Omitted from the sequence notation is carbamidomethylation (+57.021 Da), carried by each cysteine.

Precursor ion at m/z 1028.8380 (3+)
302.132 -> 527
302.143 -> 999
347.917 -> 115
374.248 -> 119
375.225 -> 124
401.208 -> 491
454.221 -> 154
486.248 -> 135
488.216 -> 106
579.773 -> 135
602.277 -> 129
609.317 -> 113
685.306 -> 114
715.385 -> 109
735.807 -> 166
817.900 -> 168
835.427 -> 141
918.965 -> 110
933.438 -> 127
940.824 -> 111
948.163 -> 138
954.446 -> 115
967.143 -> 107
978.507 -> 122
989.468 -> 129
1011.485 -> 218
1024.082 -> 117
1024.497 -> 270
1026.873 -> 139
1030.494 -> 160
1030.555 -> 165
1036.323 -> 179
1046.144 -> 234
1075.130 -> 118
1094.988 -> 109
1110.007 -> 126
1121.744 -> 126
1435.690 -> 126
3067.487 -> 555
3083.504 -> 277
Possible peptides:
#1 SVDVSNTTFLLMAASIYLHEMN(deam)TDAALR (45%)
#2 none of these (55%)
Measured neutral mass: 3083.492 Da
Fragment assignments:
| m/z | ion |
|---|---|
| 302.13 | b3+ |
| 401.21 | b4+ |
| 817.90 | y14++ |
| 579.77 | y10++ |
| 602.28 | b6+ |
| 933.44 | b9-H2O+ |
| 374.25 | internal FLL |
| 954.45 | y17++ |
| 685.31 | b7-H2O+ |

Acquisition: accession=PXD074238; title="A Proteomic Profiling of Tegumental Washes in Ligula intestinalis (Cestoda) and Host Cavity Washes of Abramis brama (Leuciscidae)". The sample: extract: PBS wash with protease inhibitors. Digestion of the proteins employed trypsin. Measured on timsTOF Pro.